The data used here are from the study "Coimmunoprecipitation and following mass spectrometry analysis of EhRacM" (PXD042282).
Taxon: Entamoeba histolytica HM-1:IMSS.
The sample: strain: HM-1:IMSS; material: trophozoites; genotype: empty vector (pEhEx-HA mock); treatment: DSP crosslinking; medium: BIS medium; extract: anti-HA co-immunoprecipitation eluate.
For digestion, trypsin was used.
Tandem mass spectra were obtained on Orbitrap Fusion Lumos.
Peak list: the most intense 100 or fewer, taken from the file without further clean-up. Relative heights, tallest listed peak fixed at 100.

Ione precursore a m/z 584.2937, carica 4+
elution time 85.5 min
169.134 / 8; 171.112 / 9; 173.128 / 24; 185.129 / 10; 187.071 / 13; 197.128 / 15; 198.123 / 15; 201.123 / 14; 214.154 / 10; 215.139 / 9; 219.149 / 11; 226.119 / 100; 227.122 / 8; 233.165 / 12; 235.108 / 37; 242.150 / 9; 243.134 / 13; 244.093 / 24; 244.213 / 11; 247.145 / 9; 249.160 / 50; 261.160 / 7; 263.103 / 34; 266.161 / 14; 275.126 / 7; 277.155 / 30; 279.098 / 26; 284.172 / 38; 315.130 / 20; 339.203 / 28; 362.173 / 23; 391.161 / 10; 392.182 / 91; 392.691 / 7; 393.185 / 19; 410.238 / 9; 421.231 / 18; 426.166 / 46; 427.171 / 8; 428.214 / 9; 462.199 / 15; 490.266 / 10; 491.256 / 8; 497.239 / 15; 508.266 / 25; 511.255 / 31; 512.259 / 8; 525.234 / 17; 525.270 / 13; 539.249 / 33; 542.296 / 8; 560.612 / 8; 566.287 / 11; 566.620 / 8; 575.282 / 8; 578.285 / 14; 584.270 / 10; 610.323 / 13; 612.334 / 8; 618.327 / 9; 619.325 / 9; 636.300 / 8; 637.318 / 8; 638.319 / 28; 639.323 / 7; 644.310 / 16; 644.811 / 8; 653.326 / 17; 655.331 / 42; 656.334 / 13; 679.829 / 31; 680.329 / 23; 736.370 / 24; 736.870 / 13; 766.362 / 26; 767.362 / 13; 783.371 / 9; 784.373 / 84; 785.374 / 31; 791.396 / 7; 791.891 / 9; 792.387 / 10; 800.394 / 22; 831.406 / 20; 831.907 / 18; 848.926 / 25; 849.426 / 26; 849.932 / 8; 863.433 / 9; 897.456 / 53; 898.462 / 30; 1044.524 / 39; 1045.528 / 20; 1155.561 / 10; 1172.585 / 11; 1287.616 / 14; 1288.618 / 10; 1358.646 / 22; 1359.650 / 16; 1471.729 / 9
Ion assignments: [(284.172, "y2"), (421.231, "y3"), (508.266, "y4"), (655.331, "y5"), (784.373, "y6"), (392.691, "y6^2"), (897.456, "y7"), (1044.524, "y8"), (1172.585, "y9"), (1287.616, "y10"), (644.310, "y10^2"), (1358.646, "y11"), (679.829, "y11^2"), (1471.729, "y12"), (736.370, "y12^2"), (800.394, "y13^2"), (848.926, "y14^2"), (566.287, "y14^3"), (277.155, "b2"), (392.182, "b3"), (539.249, "b4"), (638.319, "b5"), (863.433, "b7"), (266.161, "y2-H2O"), (637.318, "y5-H2O"), (766.362, "y6-H2O"), (1155.561, "y9-NH3"), (578.285, "y9-NH3^2"), (791.396, "y13-H2O^2"), (791.891, "y13-NH3^2"), (249.160, "a2"), (511.255, "a4"), (610.323, "a5"), (169.134, "int(VP-CO)"), (185.129, "int(IA)"), (187.071, "int(AD)"), (197.128, "int(VP)"), (198.123, "int(PQ-CO)"), (214.154, "int(QI-CO)"), (215.139, "int(IE-CO)"), (219.149, "int(FV-CO)"), (226.119, "int(PQ)"), (233.165, "int(FI-CO)"), (235.108, "int(FS)"), (242.150, "int(QI)"), (243.134, "int(IE)"), (244.093, "int(DQ)"), (247.145, "int(FV)"), (261.160, "int(FI)"), (263.103, "int(DF)"), (275.126, "int(HH)"), (279.098, "int(YD)"), (315.130, "int(ADQ)"), (339.203, "int(PQI)"), (362.173, "int(DFV)"), (391.161, "int(DQF)"), (410.238, "int(PQIA)"), (426.166, "int(YDF)"), (428.214, "int(QIAD)"), (462.199, "int(ADQF)"), (525.234, "int(YDFV)"), (525.270, "int(PQIAD)"), (653.326, "int(PQIADQ)"), (227.122, "int(PQ) 13C"), (393.185, "b3 13C"), (427.171, "int(YDF) 13C"), (512.259, "a4 13C"), (566.620, "y14^3 13C"), (639.323, "b5 13C"), (644.811, "y10^2 13C"), (656.334, "y5 13C"), (680.329, "y11^2 13C"), (736.870, "y12^2 13C"), (767.362, "y6-H2O 13C"), (785.374, "y6 13C"), (792.387, "y13-NH3^2 13C"), (849.426, "y14^2 13C"), (849.932, "y14^2 13C2"), (898.462, "y7 13C"), (1045.528, "y8 13C"), (1288.618, "y10 13C"), (1359.650, "y11 13C")]
Best match: IYDFVPQIADQFIEFSHHK
Confidence in the match: firm
Mods: none; Precursor error: -1.0 ppm; Matched intensity: 89%; Backbone bonds with an ion: 16 of 18; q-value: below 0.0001; From protein: HEAT repeat domain containing protein (EHI_151640, C4LSK5); Organism: Entamoeba histolytica; Measured neutral mass: 2333.146 Da; Order taken from the database: I1-Y2, H18-K19